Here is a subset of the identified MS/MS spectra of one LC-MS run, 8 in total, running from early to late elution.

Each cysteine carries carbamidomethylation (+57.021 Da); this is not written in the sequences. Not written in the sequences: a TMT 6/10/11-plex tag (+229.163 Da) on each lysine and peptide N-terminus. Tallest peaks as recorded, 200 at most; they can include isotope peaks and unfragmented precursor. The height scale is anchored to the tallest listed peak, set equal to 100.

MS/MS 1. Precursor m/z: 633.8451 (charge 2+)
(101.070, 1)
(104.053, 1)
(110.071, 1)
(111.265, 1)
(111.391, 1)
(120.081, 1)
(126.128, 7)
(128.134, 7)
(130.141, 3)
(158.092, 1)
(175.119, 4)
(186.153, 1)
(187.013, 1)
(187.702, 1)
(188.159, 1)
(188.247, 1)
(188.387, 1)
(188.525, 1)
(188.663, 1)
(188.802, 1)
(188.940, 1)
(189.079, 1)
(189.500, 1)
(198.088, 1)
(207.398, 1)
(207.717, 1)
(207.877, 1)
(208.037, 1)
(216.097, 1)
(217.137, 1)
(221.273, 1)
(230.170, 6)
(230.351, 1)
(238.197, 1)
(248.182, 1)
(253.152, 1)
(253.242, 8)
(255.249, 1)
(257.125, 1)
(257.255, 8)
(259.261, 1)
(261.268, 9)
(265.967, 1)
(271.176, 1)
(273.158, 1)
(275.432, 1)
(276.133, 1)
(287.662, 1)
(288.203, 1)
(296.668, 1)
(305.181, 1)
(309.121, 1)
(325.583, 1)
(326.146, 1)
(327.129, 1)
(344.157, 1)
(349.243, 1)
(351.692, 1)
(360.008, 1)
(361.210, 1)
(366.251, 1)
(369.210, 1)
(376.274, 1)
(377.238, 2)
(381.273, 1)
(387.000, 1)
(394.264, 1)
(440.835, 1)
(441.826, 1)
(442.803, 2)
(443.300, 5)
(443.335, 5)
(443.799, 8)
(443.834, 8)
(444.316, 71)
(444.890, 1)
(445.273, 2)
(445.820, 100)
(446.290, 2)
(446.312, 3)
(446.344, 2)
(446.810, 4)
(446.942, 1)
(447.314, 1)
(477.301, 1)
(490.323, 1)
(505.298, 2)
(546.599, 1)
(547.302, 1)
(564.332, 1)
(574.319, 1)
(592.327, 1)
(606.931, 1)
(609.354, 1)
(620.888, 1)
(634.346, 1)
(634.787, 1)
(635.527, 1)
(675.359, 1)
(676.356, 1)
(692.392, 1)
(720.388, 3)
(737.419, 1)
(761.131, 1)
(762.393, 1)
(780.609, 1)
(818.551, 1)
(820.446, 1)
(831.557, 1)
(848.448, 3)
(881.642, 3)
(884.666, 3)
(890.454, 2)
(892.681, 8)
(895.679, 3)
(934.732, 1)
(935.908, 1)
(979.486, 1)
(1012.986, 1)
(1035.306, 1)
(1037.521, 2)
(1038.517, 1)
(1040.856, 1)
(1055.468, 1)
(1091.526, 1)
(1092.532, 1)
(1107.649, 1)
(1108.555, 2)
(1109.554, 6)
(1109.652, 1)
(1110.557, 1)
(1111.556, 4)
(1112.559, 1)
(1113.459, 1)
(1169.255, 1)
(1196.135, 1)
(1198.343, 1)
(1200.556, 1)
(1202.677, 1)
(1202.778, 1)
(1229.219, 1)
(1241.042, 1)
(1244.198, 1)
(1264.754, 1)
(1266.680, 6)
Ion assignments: 175.119: y1 | 288.203: y2 | 547.302: y4 | 675.359: y5 | 762.393: y6 | 890.454: y7 | 377.238: b1 | 505.298: b2 | 592.327: b3 | 720.388: b4 | 848.448: b5 | 979.486: b6 | 158.092: y1-17 | 271.176: y2-17 | 574.319: b3-18 | 349.243: a1 | 477.301: a2 | 564.332: a3 | 692.392: a4 | 820.446: a5 | 1266.680: precursor | 101.070: imm(Q) | 104.053: imm(M) | 120.081: imm(F) | 230.170: whole tag | 126.128: reporter | 128.134: reporter | 130.141: reporter | 676.356: y5+i
Top candidate: FQSQQMIR (0.90)

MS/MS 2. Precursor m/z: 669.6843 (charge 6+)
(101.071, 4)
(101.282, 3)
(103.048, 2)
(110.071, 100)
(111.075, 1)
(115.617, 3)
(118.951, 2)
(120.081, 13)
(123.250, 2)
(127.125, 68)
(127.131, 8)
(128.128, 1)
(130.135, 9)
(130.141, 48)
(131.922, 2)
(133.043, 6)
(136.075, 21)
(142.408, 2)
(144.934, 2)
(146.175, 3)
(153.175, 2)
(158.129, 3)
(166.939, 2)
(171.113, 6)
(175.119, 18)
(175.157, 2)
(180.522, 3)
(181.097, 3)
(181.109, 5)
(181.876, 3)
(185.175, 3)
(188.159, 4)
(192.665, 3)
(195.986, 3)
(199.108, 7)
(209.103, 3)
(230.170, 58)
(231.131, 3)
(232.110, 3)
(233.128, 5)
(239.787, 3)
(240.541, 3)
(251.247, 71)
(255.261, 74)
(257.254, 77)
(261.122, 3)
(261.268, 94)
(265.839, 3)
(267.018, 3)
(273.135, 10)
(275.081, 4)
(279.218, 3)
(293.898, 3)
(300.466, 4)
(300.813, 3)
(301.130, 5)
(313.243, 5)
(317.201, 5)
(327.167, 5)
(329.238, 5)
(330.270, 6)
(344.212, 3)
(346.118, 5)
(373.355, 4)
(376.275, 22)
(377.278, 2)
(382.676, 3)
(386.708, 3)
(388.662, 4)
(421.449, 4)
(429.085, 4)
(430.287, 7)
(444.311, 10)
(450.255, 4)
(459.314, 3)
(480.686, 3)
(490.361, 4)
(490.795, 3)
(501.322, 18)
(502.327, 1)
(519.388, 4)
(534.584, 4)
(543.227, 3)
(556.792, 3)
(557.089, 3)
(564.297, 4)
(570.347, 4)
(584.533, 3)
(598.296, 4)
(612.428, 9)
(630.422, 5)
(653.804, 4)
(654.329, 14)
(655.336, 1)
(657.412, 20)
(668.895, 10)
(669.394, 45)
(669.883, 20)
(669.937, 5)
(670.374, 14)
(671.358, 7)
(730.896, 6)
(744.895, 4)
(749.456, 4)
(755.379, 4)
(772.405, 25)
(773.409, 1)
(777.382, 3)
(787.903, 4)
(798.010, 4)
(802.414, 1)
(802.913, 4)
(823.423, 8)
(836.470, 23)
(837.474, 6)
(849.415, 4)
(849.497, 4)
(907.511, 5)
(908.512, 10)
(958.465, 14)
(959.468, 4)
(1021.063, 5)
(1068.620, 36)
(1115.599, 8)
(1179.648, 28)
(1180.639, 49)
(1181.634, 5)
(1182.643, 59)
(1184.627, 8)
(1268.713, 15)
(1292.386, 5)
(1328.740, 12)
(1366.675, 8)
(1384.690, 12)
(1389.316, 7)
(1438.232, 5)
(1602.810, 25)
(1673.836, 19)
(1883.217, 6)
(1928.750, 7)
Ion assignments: 175.119: y1 | 671.358: y5 | 772.405: y6 | 386.708: y6^2 | 958.465: y8 | 450.255: b2 | 564.297: b3 | 1068.620: b5 | 1328.740: b7 | 744.895: b8^2 | 1602.810: b9 | 1673.836: b10 | 654.329: y5-17 | 755.379: y6-17 | 1366.675: y12-17 | 327.167: internal PTQ | 346.118: internal CNA | 657.412: internal PTTK | 101.071: imm(Q) | 110.071: imm(H) | 120.081: imm(F) | 133.043: imm(C(cam)) | 136.075: imm(Y) | 230.170: whole tag | 127.125: reporter | 127.131: reporter | 128.128: reporter | 130.135: reporter | 130.141: reporter | 111.075: imm(H)+i | 655.336: y5-17+i | 773.409: y6+i | 959.468: y8+i
Top candidate: GYNKFPYCNAHYPTTKPTQVADTPENRR (0.90)

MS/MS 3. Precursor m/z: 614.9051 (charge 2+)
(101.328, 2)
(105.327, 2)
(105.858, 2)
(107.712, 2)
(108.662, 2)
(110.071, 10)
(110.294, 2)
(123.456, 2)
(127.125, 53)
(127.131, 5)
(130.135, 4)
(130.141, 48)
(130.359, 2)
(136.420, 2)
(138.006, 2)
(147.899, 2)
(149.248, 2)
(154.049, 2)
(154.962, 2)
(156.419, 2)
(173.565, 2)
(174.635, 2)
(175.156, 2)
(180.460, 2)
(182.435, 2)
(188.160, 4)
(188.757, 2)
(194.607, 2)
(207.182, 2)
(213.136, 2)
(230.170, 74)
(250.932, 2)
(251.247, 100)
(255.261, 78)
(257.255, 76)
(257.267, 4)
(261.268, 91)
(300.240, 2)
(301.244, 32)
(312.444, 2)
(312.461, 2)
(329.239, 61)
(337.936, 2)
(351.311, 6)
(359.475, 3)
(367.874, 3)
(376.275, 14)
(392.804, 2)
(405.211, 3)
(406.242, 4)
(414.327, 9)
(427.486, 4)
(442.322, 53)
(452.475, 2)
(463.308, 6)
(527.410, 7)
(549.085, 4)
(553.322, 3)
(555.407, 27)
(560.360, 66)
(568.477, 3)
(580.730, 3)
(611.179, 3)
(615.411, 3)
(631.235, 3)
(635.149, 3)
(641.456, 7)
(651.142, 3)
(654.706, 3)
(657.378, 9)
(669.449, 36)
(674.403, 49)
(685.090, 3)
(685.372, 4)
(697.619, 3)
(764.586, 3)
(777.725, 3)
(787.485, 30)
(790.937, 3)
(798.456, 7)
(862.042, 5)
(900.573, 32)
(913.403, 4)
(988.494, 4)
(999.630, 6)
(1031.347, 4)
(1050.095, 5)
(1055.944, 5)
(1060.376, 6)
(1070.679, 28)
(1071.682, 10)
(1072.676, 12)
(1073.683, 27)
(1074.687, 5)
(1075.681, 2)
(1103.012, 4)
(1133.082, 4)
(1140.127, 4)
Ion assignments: 376.275: y1 | 463.308: y2 | 560.360: y3 | 674.403: y4 | 787.485: y5 | 900.573: y6 | 329.239: b1 | 442.322: b2 | 555.407: b3 | 669.449: b4 | 657.378: y4-17 | 301.244: a1 | 414.327: a2 | 527.410: a3 | 641.456: a4 | 230.170: whole tag | 127.125: reporter | 127.131: reporter | 130.135: reporter | 130.141: reporter
Top candidate: VIINPSK (0.99)

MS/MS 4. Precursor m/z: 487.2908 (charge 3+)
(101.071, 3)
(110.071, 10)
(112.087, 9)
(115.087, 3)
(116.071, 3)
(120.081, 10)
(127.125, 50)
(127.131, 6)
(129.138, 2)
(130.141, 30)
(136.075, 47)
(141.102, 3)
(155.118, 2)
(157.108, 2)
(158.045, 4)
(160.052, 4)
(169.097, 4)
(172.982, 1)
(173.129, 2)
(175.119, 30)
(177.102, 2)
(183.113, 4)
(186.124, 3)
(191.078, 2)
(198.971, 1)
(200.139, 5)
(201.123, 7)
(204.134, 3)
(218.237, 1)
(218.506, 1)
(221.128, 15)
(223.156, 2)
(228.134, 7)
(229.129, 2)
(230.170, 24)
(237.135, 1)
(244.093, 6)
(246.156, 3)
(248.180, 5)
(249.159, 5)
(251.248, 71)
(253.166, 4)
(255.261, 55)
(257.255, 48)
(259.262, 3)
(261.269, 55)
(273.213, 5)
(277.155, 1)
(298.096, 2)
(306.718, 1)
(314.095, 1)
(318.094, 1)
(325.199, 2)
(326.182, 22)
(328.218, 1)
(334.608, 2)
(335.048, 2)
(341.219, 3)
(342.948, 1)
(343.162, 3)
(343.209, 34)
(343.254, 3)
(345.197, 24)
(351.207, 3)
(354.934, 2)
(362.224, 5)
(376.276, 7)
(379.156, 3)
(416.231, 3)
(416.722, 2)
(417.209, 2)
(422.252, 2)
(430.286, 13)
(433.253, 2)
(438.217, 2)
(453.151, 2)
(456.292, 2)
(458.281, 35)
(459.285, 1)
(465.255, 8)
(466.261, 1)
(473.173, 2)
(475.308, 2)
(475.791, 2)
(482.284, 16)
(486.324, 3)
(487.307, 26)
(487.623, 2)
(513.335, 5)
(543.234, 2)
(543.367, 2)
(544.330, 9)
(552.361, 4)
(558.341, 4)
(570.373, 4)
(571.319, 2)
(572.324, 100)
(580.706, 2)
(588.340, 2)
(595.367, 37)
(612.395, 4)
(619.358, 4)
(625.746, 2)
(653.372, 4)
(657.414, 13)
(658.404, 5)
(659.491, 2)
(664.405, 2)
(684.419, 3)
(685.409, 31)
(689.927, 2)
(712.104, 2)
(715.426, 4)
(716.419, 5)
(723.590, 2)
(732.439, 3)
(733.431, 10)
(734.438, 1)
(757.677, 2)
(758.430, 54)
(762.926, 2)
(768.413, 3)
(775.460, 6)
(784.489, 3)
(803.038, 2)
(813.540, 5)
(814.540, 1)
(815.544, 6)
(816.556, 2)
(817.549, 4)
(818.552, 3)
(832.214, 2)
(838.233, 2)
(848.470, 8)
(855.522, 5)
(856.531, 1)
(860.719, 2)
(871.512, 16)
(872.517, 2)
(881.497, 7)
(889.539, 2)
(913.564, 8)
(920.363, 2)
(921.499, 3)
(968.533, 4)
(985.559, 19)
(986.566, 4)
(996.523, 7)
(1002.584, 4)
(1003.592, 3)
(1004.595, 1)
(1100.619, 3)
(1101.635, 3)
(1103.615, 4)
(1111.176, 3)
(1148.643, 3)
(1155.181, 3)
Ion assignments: 175.119: y1 | 246.156: y2 | 343.209: y3 | 612.395: y5 | 775.460: y6 | 1002.584: y8 | 558.341: y9^2 | 345.197: b1 | 458.281: b2 | 572.324: b3 | 685.409: b4 | 848.470: b5 | 157.108: y1-18 | 229.129: y2-17 | 325.199: y3-18 | 326.182: y3-17 | 482.284: y4-17 | 595.367: y5-17 | 758.430: y6-17 | 871.512: y7-17 | 985.559: y8-17 | 430.286: a2 | 544.330: a3 | 657.414: a4 | 141.102: internal PA-28 | 169.097: internal PA | 200.139: internal IN-28 | 228.134: internal IN | 249.159: internal IY-28 | 277.155: internal IY | 341.219: internal INI | 433.253: internal YLR | 112.087: imm(R-17) | 136.075: imm(Y) | 230.170: whole tag | 127.125: reporter | 127.131: reporter | 129.138: reporter | 130.141: reporter | 459.285: b2+i | 872.517: y7-17+i | 986.566: y8-17+i | 1003.592: y8+i | 1004.595: y8+2i
Top candidate: DINIYLRPAR (0.99)

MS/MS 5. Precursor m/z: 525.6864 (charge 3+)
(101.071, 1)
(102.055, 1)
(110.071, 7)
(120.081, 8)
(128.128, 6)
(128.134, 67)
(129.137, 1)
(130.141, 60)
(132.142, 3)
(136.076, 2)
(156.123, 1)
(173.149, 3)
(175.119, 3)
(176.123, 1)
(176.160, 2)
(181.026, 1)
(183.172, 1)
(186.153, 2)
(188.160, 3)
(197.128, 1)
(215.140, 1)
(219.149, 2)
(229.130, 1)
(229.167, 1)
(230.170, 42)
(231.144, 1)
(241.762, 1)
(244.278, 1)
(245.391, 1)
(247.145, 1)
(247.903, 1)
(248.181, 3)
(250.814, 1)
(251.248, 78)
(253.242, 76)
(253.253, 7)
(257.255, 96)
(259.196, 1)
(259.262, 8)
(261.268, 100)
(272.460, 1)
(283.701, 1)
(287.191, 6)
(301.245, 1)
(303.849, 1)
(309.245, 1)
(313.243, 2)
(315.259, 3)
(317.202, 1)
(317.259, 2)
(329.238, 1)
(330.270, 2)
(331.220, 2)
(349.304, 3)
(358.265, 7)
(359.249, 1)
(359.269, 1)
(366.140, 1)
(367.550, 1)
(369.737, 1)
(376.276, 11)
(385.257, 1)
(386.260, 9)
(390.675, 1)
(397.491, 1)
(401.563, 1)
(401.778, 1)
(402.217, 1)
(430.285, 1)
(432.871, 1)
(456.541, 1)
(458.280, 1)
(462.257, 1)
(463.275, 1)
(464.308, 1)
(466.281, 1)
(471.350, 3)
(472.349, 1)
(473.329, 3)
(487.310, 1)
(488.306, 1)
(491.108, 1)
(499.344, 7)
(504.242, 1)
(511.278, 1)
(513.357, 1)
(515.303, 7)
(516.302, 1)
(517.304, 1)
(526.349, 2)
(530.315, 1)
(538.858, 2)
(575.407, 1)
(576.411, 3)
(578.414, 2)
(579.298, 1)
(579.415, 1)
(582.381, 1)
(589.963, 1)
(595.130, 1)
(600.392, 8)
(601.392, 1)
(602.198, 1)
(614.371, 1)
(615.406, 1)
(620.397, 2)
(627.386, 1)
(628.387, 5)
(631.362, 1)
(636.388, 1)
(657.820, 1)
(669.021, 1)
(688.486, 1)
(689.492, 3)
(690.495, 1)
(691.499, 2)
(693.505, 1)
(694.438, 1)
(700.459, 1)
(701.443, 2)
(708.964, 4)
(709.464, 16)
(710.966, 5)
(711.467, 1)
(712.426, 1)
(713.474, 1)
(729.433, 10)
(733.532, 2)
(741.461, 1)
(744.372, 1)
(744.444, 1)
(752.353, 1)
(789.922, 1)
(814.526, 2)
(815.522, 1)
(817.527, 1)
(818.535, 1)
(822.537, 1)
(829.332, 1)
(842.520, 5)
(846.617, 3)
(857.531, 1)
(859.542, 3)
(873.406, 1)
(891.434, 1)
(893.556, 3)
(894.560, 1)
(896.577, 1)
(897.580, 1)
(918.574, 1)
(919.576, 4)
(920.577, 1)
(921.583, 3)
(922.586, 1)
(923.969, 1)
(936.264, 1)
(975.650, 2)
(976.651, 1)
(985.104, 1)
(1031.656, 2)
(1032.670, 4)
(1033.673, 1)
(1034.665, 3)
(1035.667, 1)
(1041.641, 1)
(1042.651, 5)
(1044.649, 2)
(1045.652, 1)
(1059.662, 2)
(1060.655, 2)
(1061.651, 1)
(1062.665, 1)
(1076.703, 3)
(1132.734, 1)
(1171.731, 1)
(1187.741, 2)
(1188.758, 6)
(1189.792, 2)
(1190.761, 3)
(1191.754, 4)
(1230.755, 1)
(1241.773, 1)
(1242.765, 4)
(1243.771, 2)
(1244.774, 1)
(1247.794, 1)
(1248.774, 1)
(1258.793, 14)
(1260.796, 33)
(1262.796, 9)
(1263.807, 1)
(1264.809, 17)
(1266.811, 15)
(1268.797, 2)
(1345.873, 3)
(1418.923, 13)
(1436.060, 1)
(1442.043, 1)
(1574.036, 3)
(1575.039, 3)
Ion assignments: 376.276: y1 | 733.532: y2 | 846.617: y3 | 1076.703: y5 | 538.858: y5^2 | 1189.792: y6 | 287.191: b1 | 386.260: b2 | 499.344: b3 | 600.392: b4 | 729.433: b5 | 842.520: b6 | 359.249: y1-17 | 582.381: b4-18 | 259.196: a1 | 358.265: a2 | 471.350: a3 | 701.443: a5 | 814.526: a6 | 1575.039: precursor | 102.055: imm(E) | 230.170: whole tag | 128.128: reporter | 128.134: reporter | 129.137: reporter | 130.141: reporter | 359.269: a2+i | 472.349: a3+i | 601.392: b4+i
Top candidate: GVLTELKK (0.90)

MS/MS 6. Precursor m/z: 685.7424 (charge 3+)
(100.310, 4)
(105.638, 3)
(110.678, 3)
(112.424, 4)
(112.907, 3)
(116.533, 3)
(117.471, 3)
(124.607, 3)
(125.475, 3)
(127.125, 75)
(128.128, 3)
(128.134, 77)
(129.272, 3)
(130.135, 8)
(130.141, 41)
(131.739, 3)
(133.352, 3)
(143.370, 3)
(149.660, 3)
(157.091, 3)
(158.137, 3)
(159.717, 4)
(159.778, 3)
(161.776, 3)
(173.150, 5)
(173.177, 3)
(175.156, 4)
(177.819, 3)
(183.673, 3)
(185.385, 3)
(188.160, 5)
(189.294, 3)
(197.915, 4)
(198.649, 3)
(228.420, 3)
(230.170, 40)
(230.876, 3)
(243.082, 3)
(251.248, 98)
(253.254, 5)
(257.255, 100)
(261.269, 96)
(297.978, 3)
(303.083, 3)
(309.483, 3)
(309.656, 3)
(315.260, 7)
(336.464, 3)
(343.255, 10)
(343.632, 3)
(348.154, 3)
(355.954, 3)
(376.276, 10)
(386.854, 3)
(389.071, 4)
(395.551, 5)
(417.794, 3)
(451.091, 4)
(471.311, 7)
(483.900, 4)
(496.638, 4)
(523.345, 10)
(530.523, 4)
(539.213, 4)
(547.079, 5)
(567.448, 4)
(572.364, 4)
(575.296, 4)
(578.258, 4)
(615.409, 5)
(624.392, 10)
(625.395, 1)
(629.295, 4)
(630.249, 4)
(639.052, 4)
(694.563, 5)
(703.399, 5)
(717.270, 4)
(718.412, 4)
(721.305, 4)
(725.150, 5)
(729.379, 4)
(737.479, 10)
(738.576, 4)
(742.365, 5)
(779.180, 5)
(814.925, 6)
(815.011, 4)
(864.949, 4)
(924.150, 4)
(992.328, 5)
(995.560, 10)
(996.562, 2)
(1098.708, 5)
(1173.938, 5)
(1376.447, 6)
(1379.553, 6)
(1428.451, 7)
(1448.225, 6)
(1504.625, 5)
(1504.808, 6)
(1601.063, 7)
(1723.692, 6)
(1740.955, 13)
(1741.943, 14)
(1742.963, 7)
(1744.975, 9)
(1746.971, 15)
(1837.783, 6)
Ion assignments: 376.276: y1 | 523.345: y2 | 624.392: y3 | 737.479: y4 | 995.560: y6 | 343.255: b1 | 471.311: b2 | 572.364: b3 | 703.399: b4 | 315.260: a1 | 230.170: whole tag | 127.125: reporter | 128.128: reporter | 128.134: reporter | 130.135: reporter | 130.141: reporter | 625.395: y3+i | 996.562: y6+i
Top candidate: LQTMKEELTFK (0.90)

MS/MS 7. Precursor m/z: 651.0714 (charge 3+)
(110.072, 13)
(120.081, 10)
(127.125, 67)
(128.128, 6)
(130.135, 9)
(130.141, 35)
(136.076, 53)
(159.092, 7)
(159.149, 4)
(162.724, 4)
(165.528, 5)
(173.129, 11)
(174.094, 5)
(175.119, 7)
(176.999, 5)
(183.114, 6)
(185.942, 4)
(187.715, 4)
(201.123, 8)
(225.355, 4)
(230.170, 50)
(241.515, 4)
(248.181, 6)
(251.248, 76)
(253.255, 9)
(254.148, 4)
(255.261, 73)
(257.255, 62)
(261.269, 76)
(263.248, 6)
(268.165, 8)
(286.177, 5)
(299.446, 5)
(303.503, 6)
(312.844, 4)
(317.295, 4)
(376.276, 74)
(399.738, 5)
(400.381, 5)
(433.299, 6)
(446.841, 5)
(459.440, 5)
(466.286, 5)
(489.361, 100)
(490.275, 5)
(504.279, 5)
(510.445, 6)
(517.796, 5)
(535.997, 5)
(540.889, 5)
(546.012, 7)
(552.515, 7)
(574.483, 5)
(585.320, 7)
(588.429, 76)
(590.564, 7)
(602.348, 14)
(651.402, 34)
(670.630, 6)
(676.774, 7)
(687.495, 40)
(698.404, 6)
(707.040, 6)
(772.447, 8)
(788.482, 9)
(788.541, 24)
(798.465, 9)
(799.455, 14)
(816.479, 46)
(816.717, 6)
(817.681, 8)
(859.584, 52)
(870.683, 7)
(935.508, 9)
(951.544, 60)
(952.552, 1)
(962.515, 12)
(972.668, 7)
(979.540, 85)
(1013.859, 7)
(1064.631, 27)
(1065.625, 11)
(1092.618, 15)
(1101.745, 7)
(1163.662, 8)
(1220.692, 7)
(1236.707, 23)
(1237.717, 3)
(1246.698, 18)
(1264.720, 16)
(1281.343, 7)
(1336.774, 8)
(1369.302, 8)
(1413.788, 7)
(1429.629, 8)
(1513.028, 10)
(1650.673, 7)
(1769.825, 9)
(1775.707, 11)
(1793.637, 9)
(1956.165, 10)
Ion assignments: 376.276: y1 | 489.361: y2 | 588.429: y3 | 687.495: y4 | 788.541: y5 | 859.584: y6 | 972.668: y7 | 602.348: b3 | 816.479: b5 | 979.540: b6 | 490.275: b6^2 | 1092.618: b7 | 1163.662: b8 | 1264.720: b9 | 585.320: b3-17 | 698.404: b4-17 | 798.465: b5-18 | 799.455: b5-17 | 399.738: b5-18^2 | 962.515: b6-17 | 1246.698: b9-18 | 788.482: a5 | 951.544: a6 | 1064.631: a7 | 173.129: internal TV-28 | 183.114: internal TV-18 | 201.123: internal TV | 268.165: internal IAT-18 | 286.177: internal IAT | 136.076: imm(Y) | 230.170: whole tag | 127.125: reporter | 128.128: reporter | 130.135: reporter | 130.141: reporter | 952.552: a6+i | 1065.625: a7+i
Top candidate: RTDLTYIATVVLK (0.99)

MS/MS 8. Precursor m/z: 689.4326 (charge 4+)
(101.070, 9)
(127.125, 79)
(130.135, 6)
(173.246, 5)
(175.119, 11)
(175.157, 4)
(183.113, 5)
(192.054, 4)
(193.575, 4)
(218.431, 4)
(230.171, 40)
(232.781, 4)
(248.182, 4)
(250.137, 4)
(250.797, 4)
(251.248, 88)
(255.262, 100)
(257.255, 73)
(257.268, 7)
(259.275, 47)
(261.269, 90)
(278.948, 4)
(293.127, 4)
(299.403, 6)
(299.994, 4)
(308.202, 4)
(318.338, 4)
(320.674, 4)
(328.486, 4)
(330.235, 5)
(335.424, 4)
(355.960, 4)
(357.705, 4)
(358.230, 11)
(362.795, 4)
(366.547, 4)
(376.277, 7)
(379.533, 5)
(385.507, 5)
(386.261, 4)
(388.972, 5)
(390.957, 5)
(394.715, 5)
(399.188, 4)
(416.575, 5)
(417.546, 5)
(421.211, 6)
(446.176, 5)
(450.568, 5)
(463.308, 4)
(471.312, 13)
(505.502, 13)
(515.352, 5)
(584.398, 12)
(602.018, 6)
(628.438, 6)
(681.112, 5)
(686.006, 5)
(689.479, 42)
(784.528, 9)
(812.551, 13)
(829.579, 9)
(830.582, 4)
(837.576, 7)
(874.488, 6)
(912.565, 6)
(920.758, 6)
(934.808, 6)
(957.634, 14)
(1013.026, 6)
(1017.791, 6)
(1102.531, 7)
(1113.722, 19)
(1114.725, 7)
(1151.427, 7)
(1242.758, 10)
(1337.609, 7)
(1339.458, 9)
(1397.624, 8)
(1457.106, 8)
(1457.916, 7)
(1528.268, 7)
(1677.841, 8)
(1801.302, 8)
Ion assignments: 175.119: y1 | 829.579: y5 | 957.634: y6 | 1113.722: y8 | 1242.758: y9 | 358.230: b1 | 471.312: b2 | 584.398: b3 | 515.352: y2-17 | 628.438: y3-17 | 812.551: y5-17 | 330.235: a1 | 101.070: imm(Q) | 230.171: whole tag | 127.125: reporter | 130.135: reporter | 830.582: y5+i | 1114.725: y8+i
Top candidate: QLIKEVETIEGVQALLKR (0.90)

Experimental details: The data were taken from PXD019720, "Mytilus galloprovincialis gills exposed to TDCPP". Sample from Mytilus galloprovincialis. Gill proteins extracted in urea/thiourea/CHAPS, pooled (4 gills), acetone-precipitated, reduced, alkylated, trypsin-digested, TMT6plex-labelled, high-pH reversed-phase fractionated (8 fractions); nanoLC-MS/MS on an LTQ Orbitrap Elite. Sample details: run type: fraction series; material: gills; mixed conditions: control, solvent control (acetone) and TDCPP 10 µg/L at 7 and 28 days; extract: high pH reversed-phase peptide fraction; fraction: fraction 7. The proteins underwent trypsin digestion. Note that the instrument was LTQ Orbitrap Elite.